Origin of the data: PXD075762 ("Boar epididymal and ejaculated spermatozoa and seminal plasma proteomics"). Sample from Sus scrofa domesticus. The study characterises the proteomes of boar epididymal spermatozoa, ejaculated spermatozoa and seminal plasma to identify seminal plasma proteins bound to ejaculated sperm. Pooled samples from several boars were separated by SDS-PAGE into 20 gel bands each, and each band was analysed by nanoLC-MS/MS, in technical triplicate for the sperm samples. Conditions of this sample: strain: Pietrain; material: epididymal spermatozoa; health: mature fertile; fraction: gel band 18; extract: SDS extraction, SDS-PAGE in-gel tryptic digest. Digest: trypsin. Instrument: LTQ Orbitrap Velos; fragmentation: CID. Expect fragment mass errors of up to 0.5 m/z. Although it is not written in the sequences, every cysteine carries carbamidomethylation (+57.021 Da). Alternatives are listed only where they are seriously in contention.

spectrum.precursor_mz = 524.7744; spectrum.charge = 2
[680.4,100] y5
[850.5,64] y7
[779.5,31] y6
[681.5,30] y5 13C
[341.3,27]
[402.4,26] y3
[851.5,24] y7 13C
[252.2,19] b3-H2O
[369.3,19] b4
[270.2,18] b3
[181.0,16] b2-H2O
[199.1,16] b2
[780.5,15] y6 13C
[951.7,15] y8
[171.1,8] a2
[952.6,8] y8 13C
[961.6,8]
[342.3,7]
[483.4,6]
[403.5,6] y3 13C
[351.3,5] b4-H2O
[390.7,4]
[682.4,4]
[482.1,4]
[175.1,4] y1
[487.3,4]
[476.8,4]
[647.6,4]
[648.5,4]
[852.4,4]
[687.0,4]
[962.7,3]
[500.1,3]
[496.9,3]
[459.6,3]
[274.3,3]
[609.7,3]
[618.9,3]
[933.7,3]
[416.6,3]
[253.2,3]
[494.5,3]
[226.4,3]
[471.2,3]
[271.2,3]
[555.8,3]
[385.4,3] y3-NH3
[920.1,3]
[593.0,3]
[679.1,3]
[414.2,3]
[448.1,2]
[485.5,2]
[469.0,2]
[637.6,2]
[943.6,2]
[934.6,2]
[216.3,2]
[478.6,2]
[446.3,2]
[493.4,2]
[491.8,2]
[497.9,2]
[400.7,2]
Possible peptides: {"PTAVYDNLR": 0.99}
Elemental formula: C46H73N13O15
Calculated monoisotopic mass: 1047.5349 Da
Matched intensity: 72%
Backbone bonds with an ion: 6 of 8
Species: Sus scrofa
Observed mass: 1047.534 Da
Peptide ends: one end was not made by the enzyme
Order taken from the database: Y5-D6, N7-L8